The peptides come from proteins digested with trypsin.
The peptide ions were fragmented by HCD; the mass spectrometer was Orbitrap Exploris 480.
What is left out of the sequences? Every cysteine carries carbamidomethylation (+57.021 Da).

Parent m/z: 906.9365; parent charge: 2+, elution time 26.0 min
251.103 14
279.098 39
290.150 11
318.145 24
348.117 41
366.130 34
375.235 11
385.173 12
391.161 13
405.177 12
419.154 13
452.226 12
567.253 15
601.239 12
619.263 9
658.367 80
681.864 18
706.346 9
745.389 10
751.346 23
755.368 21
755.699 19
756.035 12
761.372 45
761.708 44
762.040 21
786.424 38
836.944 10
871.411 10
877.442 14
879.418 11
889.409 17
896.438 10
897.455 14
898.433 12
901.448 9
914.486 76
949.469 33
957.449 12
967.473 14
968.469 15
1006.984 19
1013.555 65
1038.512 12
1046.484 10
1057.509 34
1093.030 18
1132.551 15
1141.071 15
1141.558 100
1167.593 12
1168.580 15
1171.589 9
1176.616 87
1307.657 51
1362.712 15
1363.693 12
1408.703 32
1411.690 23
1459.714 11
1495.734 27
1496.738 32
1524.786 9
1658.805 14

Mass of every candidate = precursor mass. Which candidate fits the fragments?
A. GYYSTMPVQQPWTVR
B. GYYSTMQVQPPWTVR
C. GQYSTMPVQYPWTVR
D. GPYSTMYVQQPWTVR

Option D. b and y ions matched: 5 for A, 2 for B, 2 for C and 12 for D.

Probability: 99%
Peak identities: 290.150 -> a3; 318.145 -> b3; 375.235 -> y3; 405.177 -> b4; 658.367 -> y5; 786.424 -> y6; 897.455 -> y7-NH3; 898.433 -> precursor-NH3++; 914.486 -> y7; 1013.555 -> y8; 1176.616 -> y9; 1307.657 -> y10; 1408.703 -> y11; 1495.734 -> y12; 1496.738 -> y12 iso1; 1658.805 -> y13